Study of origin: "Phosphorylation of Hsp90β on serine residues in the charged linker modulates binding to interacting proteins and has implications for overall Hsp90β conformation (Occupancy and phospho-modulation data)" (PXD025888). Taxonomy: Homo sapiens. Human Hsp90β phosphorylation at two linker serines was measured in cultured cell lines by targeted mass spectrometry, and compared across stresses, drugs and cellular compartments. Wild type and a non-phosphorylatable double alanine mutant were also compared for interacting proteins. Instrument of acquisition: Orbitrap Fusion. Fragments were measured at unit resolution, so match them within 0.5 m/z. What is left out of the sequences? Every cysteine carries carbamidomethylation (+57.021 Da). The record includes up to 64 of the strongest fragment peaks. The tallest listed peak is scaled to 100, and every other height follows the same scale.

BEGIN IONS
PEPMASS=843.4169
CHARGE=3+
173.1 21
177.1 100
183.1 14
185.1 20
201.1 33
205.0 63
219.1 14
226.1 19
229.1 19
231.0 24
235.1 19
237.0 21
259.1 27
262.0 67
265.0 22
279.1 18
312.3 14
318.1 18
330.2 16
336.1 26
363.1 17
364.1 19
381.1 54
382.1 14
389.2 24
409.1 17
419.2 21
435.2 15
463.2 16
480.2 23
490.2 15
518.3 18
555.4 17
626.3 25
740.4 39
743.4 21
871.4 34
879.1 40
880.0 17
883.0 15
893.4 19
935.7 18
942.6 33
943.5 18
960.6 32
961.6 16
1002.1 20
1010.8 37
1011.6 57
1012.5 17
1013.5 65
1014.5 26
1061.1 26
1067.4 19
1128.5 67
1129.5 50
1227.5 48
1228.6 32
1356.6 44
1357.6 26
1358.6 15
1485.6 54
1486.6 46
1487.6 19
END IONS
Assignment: GFGFVTYATVEEVDAAMNAR[Label:13C(6)15N(4)]PHK[Label:13C(6)15N(2)] - near certain, 99%
Chemical formula: C100[13C]12H168N24[15N]6O34S
Theoretical neutral mass: 2527.2285 Da
Error: +0.2 ppm
Precursor neutral mass: 2527.229 Da
What each peak is: 177.1 a2; 205.0 b2; 262.0 b3; 381.1 a4; 389.2 y3; 409.1 b4; 480.2 a5; 490.2 b5-H2O; 555.4 y4; 626.3 y5; 740.4 y6; 743.4 y13++; 871.4 y7; 879.1 y16++; 942.6 y8; 943.5 y8 13C; 960.6 y17++; 1002.1 y18-H2O++; 1010.8 y18++; 1013.5 y9; 1014.5 y9 13C; 1128.5 y10; 1129.5 y10 13C; 1227.5 y11; 1228.6 y11 13C; 1356.6 y12; 1357.6 y12 13C; 1485.6 y13; 1486.6 y13 13C